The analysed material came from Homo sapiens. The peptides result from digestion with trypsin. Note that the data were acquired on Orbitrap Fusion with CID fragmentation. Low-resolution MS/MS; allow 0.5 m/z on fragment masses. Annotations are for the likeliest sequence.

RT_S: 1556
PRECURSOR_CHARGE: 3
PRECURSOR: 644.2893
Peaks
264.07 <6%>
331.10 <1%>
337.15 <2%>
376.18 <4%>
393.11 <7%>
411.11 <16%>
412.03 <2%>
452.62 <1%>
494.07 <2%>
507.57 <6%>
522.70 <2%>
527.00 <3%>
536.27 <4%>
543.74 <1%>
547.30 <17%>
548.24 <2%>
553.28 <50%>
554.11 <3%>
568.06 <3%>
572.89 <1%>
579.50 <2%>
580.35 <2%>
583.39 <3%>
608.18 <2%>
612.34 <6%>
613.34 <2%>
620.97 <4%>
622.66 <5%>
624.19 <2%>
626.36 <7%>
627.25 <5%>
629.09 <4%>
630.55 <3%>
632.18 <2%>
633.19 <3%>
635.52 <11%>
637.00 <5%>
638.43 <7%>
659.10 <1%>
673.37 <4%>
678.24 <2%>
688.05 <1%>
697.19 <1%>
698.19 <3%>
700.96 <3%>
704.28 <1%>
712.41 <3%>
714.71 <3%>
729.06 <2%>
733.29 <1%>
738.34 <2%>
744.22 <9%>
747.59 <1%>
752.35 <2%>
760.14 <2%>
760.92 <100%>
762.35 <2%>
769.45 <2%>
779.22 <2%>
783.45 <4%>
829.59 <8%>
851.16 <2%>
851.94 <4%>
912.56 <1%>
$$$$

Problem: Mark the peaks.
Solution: y10^2+ = 760.92 | y11^3+ = 553.28 | y11-H2O^3+ = 547.30 | b3 = 411.11 | y4 = 744.22 | b3-H2O = 393.11 | y1 = 376.18 | y2 = 536.27 | y3 = 673.37 | b11^2+ = 698.19 | y7^2+ = 583.39 | y9^2+ = 712.41 | b3 isotope = 412.03

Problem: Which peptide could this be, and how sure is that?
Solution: SWHPEEFNC[Carbamidomethyl]AHC[Carbamidomethyl]K[TMT6plex] - high